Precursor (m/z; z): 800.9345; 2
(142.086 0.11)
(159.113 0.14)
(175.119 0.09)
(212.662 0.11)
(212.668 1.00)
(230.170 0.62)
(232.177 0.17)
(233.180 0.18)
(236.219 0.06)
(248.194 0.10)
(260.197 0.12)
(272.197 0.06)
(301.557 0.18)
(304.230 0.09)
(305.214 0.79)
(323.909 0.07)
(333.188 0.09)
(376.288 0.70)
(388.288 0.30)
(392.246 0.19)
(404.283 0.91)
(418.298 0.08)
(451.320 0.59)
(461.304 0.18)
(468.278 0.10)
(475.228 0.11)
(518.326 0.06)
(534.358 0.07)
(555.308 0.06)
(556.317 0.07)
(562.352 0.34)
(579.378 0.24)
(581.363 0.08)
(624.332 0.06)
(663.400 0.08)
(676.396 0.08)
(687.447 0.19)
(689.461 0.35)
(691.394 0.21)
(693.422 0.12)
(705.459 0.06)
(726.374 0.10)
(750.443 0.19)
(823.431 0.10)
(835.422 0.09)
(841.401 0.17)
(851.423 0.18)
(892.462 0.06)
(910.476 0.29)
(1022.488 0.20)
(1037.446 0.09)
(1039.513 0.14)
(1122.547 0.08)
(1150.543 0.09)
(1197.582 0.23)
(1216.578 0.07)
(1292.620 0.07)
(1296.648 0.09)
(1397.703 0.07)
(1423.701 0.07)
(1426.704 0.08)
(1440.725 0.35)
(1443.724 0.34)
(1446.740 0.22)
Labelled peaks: 451.320 [y1]; 579.378 [y2]; 693.422 [y3]; 750.443 [y4]; 910.476 [y5]; 1039.513 [y6]; 1197.582 [y8]; 404.283 [b1]; 461.304 [b2]; 562.352 [b3]; 691.394 [b4]; 851.423 [b5]; 1022.488 [b7]; 1150.543 [b8]; 676.396 [y3-NH3]; 1122.547 [y7-H2O]; 376.288 [a1]; 534.358 [a3]; 663.400 [a4]; 823.431 [a5]; 305.214 [intact tag]
Possible identities:
#1 [TMTpro]-VGTEC[Carbamidomethyl]GNQK[TMTpro] (prob. 99%)
Mods: a TMTpro tag on the N-terminus, carbamidomethylation on C5 and a TMTpro tag on K9
Precursor error: +0.5 ppm
Bond coverage: 8 of 8
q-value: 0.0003
From protein: Filamin A (Flna, A0A8I5ZV49)
Residues: 570-578
Organism: Rattus norvegicus
Measured neutral mass: 1599.854 Da
Order taken from the database: none

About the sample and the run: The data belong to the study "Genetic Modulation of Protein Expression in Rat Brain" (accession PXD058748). Biological source: Rattus norvegicus. Conditions of this sample: material: whole brain. The digesting enzyme was trypsin. The mass spectrometer used was Orbitrap Fusion, with HCD as the fragmentation method.